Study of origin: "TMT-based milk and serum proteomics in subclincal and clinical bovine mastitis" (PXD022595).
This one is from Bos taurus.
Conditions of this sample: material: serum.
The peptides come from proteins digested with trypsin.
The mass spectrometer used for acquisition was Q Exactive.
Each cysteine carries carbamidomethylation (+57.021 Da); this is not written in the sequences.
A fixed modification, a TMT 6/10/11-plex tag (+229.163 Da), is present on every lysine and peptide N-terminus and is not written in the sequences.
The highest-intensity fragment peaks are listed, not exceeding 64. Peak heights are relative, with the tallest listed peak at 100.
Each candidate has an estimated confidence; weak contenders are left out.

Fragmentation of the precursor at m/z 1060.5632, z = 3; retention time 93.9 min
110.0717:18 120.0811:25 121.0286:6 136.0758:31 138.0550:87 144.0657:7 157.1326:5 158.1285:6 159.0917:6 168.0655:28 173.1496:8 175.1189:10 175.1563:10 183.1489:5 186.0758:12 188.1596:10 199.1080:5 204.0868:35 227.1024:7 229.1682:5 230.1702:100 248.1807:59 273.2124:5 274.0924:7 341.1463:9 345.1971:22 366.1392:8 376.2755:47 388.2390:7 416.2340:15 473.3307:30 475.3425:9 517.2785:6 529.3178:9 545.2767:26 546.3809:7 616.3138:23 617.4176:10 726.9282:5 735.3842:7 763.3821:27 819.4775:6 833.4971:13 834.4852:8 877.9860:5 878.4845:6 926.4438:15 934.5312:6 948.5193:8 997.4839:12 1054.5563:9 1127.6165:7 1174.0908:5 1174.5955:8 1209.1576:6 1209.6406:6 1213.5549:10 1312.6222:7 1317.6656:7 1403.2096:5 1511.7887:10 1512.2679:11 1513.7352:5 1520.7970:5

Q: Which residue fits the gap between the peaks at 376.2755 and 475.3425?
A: A gap of 99.0670 fits valine (V), residue mass 99.0684.

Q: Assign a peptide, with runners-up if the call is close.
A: DAEAFYASEVLSTNFKDSEAAVK - very strong, 99%

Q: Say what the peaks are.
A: 120.0811 -> F immonium | 136.0758 -> Y immonium | 230.1702 -> intact tag | 345.1971 -> b1 | 376.2755 -> y1 | 388.2390 -> a2 | 416.2340 -> b2 | 475.3425 -> y2 | 517.2785 -> a3 | 545.2767 -> b3 | 546.3809 -> y3 | 616.3138 -> b4 | 617.4176 -> y4 | 726.9282 -> y9++ | 735.3842 -> a5 | 763.3821 -> b5 | 833.4971 -> y6 | 877.9860 -> y12++ | 878.4845 -> y12++ isotope | 926.4438 -> b6 | 934.5312 -> y13++ | 948.5193 -> y7 | 997.4839 -> b7 | 1054.5563 -> p-H2O+++ | 1127.6165 -> y17++ | 1174.0908 -> b17++ | 1174.5955 -> b17++ isotope | 1209.1576 -> y18++ | 1213.5549 -> b9 | 1312.6222 -> b10 | 1317.6656 -> b20++

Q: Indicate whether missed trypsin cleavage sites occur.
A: The enzyme failed to cut after K16, giving a count of 1.

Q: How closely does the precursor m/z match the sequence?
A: Expected m/z 1060.5620; deviation +1.1 ppm.